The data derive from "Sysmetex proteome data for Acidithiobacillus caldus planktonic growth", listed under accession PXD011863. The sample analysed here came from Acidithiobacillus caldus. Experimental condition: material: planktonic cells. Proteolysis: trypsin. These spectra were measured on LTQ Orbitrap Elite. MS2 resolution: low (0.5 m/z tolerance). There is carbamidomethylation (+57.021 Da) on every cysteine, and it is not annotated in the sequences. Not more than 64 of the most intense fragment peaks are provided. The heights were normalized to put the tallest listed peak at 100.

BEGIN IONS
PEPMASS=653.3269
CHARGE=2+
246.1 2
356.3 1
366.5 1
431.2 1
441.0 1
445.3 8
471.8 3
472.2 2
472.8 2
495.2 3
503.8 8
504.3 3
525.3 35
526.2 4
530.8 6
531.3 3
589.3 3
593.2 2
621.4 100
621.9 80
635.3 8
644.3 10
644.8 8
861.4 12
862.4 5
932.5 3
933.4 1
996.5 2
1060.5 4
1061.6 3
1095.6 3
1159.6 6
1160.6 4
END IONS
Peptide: AVEM(ox)REEAQVK
Est. probability: 99%
Mods: oxidation on M4 | Elemental formula: C53H92N16O20S | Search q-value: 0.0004 | Protein match: ATP synthase subunit b (atpF, A0A1E7YIZ8) | Species: Acidithiobacillus caldus | Neutral mass: 1304.639 Da | Residues the ladder does not order: A1-E3, M4-E7
Peak annotations: y2 at 246.1; y3-H2O at 356.3; y4 at 445.3; y8(2+) at 503.8; b9(2+) at 530.8; precursor-H2O(2+) at 644.3; b7 at 861.4; b7+i at 862.4; b8 at 932.5; b8+i at 933.4; b9 at 1060.5; b9+i at 1061.6; b10 at 1159.6; b10+i at 1160.6